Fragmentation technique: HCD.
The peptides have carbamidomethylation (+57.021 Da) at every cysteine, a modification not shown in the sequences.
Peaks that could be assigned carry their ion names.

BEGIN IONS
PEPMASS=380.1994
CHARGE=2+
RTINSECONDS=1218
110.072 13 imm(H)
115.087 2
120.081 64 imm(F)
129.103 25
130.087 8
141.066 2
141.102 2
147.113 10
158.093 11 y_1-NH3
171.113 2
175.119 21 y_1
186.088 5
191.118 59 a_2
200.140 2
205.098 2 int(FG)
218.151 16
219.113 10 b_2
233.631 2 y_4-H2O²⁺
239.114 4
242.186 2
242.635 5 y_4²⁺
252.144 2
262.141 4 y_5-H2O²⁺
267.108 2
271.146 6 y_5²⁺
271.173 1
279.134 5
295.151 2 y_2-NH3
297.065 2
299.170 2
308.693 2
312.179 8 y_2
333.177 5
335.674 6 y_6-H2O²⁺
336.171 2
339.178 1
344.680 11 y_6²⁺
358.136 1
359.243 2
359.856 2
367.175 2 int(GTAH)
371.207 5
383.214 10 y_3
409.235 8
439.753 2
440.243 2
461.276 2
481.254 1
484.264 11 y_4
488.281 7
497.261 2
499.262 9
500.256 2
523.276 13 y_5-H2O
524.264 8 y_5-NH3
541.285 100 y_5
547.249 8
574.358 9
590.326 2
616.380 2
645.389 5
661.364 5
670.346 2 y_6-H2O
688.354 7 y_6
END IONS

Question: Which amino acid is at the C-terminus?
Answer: Arginine, symbol R.

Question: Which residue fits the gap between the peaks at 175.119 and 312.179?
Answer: That is a gap of 137.060, so it matches histidine (H) (residue mass 137.059).

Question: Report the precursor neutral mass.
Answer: A neutral mass of 758.384 Da follows from (m/z − 1.00728) × 2.

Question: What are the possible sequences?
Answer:
1) AFGTAHR, confident

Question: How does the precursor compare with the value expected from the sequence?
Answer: The calculated m/z is 380.1985, so the error is +2.5 ppm.